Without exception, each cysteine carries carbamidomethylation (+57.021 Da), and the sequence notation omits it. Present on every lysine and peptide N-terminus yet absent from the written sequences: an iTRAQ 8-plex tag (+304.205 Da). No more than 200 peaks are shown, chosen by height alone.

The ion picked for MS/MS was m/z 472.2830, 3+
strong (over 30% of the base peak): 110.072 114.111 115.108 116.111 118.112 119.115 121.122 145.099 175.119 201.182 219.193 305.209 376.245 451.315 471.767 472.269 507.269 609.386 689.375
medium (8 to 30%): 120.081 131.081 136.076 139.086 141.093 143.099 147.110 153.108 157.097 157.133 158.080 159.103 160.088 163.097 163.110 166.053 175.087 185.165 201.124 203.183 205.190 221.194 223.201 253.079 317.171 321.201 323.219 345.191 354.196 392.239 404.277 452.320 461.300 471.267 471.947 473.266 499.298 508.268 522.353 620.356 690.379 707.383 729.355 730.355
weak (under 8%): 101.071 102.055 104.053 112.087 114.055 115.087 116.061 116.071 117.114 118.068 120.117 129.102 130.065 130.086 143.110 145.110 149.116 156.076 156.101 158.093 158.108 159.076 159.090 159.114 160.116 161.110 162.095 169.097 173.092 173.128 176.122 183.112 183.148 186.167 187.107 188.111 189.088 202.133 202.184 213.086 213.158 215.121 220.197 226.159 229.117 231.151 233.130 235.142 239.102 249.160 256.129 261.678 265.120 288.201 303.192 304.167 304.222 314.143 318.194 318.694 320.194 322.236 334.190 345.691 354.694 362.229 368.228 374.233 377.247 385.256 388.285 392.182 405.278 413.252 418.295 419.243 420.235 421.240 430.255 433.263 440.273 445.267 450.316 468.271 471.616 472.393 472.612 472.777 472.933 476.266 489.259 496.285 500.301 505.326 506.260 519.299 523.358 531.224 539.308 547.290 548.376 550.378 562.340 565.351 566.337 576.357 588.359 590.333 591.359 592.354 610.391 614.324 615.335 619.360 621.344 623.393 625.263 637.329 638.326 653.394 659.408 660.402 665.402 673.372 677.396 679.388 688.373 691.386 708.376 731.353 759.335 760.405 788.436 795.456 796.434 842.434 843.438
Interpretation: SDISVSAK
Estimated confidence: almost certain
Mods: only the fixed ones
Formula: C47[13C]14H107N15[15N]2O20
Calculated mass: 1413.8289 Da
Precursor mass error: -1.2 ppm
Bonds covered: 7 of 7
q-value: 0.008
Protein match: Uncharacterized protein (C7M84_015402, A0A3R7MP64)
Matched peaks:
| m/z | ion |
|---|---|
| 451.315 | y1 +K |
| 226.159 | y1 2+ |
| 522.353 | y2 +A |
| 261.678 | y2 2+ |
| 609.386 | y3 +S |
| 392.239 | b1 +S |
| 507.269 | b2 +D |
| 620.356 | b3 +I |
| 707.383 | b4 +S |
| 505.326 | y2-NH3 |
| 489.259 | b2-H2O |
| 689.375 | b4-H2O |
| 788.436 | b5-H2O |
| 592.354 | a3 |
| 679.388 | a4 |
| 305.209 | cleaved tag |
| 114.111 | reporter ion |
| 115.108 | reporter ion |
| 116.111 | reporter ion |
| 117.114 | reporter ion |
| 118.112 | reporter ion |
| 119.115 | reporter ion |
| 120.117 | reporter ion |
| 121.122 | reporter ion |
| 452.320 | y1 isotope |
| 508.268 | b2 isotope |
| 523.358 | y2 isotope |
| 610.391 | y3 isotope |
| 690.379 | b4-H2O isotope |
| 691.386 | b4-H2O 2nd isotope |

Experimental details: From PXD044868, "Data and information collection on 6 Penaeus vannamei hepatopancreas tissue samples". Sample source (organism): Penaeus vannamei. The proteins had been digested by trypsin. MS used: Q Exactive HF.